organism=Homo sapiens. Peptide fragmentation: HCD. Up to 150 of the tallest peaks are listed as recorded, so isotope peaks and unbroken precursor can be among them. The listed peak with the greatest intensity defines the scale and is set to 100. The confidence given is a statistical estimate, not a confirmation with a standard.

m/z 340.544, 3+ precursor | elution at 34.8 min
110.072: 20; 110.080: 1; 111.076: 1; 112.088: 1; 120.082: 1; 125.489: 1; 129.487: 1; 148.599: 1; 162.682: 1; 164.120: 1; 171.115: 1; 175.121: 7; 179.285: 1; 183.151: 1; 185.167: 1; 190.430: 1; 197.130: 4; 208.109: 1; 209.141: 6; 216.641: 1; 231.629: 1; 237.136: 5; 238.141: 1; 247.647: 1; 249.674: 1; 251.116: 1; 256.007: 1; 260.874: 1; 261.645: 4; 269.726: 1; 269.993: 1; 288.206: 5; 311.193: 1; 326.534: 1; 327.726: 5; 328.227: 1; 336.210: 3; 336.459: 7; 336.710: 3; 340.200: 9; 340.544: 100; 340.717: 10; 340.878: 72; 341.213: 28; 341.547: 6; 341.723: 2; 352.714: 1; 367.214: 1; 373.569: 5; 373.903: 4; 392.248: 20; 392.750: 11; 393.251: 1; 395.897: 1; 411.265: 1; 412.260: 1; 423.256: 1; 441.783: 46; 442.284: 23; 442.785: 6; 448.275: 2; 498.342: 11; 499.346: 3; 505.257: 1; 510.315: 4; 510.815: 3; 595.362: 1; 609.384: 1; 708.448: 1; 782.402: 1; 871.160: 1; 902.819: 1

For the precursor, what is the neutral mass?
The neutral mass is 1018.610 Da, from (m/z − 1.00728) × 3.

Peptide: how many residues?
8 residues.

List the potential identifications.
HVERPILR
Conf.: 99%
Alternative assignments: none

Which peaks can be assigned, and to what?
175.121	y1
288.206	y2
498.342	y4
249.674	y4++
327.726	y5++
392.248	y6++
441.783	y7++
237.136	b2
261.645	b4++
423.256	b7++
505.257	b4-NH3
209.141	a2
340.544	p+++
510.315	p++
110.072	imm. H
112.088	imm. R-NH3
111.076	imm. H M+1
238.141	b2 M+1
328.227	y5++ M+1
340.878	p+++ M+1
341.213	p+++ M+2
341.547	p+++ M+3
392.750	y6++ M+1
393.251	y6++ M+2
442.284	y7++ M+1
442.785	y7++ M+2
499.346	y4 M+1
510.815	p++ M+1